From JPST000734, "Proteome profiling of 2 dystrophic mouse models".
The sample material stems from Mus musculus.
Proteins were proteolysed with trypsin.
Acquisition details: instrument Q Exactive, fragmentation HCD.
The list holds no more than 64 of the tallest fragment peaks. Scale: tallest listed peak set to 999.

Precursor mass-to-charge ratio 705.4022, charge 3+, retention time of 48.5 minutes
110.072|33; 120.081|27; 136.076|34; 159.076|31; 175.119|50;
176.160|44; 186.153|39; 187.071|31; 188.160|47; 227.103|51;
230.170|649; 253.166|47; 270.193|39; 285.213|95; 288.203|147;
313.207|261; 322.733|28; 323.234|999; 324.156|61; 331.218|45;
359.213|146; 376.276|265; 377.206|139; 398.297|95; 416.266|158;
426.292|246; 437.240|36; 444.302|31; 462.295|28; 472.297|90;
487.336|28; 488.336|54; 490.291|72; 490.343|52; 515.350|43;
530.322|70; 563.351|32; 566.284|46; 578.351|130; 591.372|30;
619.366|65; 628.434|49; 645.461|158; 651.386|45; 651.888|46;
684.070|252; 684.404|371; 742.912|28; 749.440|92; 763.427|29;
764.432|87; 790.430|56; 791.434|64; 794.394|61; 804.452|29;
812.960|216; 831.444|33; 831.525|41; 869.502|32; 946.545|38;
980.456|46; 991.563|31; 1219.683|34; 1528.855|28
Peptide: [TMT6plex]-M[Oxidation]LPPEIELDADLRK[TMT6plex]
Posterior probability: 99%
Mods: a TMT 6/10/11-plex tag on the N-terminus, oxidation on M1 and a TMT 6/10/11-plex tag on K14 | Calculated monoisotopic mass: 2113.1859 Da | Mass error: -0.5 ppm | Matched intensity: 69% | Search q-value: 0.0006 | Protein: Titin (Ttn, A2ASS6) | Species: Mus musculus | Order not fixed by the main ion series: P4-E5, I6-E7, A10-D11, L12-R13
Labelled peaks:
* 376.276 = y1
* 645.461 = y3
* 323.234 = y3++
* 831.525 = y5
* 416.266 = y5++
* 946.545 = y6
* 530.322 = y7++
* 651.386 = y9++
* 764.432 = y11++
* 812.960 = y12++
* 869.502 = y13++
* 377.206 = b1
* 490.291 = b2
* 515.350 = y2-NH3
* 628.434 = y3-NH3
* 804.452 = y12-NH3++
* 426.292 = b2-CH4SO
* 749.440 = b5-CH4SO
* 991.563 = b7-CH4SO
* 1219.683 = b9-CH4SO
* 462.295 = a2
* 684.070 = prec-CH4SO+++
* 159.076 = internal DA-CO
* 187.071 = internal DA
* 227.103 = internal PE
* 270.193 = internal LR
* 324.156 = internal PPE
* 437.240 = internal LPPE
* 566.284 = internal PPEIE
* 230.170 = tag ion
* 651.888 = y9++ isotope
* 684.404 = prec-CH4SO+++ isotope